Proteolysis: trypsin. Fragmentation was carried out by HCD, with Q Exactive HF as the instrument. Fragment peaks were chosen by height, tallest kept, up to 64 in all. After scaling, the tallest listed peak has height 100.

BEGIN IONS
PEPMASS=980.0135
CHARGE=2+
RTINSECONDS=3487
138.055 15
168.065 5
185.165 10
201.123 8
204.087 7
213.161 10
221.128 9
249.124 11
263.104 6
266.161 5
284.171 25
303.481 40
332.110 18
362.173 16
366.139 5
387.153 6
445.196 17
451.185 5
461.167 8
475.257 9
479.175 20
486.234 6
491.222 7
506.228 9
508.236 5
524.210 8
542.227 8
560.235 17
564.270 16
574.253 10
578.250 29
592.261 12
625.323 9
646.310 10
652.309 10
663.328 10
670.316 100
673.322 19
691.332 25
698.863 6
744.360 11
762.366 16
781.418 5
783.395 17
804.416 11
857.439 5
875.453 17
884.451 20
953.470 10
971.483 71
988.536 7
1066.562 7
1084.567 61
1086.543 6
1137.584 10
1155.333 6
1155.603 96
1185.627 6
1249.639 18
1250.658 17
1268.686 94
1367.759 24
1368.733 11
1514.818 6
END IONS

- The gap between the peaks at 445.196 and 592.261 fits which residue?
  The gap amounts to 147.065; the matching residue is phenylalanine (F) at residue mass 147.068.

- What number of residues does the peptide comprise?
  Number of residues: 18.

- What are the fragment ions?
  185.165 int VI-CO; 201.123 b2+; 213.161 int VI; 263.104 int DF; 266.161 y2-H2O+; 284.171 y2+; 332.110 int SED; 362.173 int DFV; 387.153 int PSSD; 445.196 b4+; 475.257 int DFVI; 479.175 int SEDF; 486.234 y4+; 524.210 int PSSDH; 564.270 a5+; 574.253 b5-H2O+; 592.261 b5+; 652.309 y6-H2O+; 670.316 y6+; 673.322 b6-H2O+; 691.332 b6+; 783.395 y7+; 804.416 b7+; 857.439 b8-H2O+; 875.453 b8+; 884.451 y8+; 953.470 y9-H2O+; 971.483 y9+; 988.536 b9+; 1066.562 y10-H2O+; 1084.567 y10+; 1137.584 y11-H2O+; 1155.603 y11+; 1268.686 y12+; 1367.759 y13+; 1368.733 b13-H2O+; 1514.818 y14+

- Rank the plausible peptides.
  ISEDFVIALSTLPSSDHK
Match confidence: 90%

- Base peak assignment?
  The peak at m/z 670.316 is the ion y6+, which here means the last 6 residues (PSSDHK), charge 1+.